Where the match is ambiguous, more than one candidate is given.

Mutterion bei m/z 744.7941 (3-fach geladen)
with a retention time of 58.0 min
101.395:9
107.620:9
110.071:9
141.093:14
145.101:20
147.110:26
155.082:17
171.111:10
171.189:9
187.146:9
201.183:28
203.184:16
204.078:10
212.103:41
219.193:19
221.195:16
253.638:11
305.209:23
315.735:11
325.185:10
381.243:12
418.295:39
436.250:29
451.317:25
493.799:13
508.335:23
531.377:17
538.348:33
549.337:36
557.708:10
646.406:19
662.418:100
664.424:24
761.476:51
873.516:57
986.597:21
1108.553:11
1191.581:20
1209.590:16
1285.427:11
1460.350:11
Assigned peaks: {"y1": 451.32, "y2": 508.34, "y4": 664.42, "y5": 761.48, "y5++": 381.24, "b1": 436.25, "b2": 549.34, "b3": 662.42, "b5": 873.52, "b6": 986.60, "PG internal": 155.08, "PN internal": 212.10, "LPN internal": 325.19, "intact tag": 305.21}
Sequence: [+304.2054]-MLLPNILLTGTPGVGK[+304.2054] (prob. 99%)
Mass error: +3.0 ppm; Matched intensity: 53%; Backbone bonds with an ion: 9 of 15; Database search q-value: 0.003; Precursor neutral mass: 2231.360 Da

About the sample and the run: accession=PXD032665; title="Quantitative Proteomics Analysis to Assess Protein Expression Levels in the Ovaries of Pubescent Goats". Material from Capra hircus was analysed. The sample: strain: Anhui white goat; material: ovary; itraq mix: prepubertal and pubertal ovaries. Protein digestion was performed with trypsin. For these measurements the instrument was Q Exactive HF.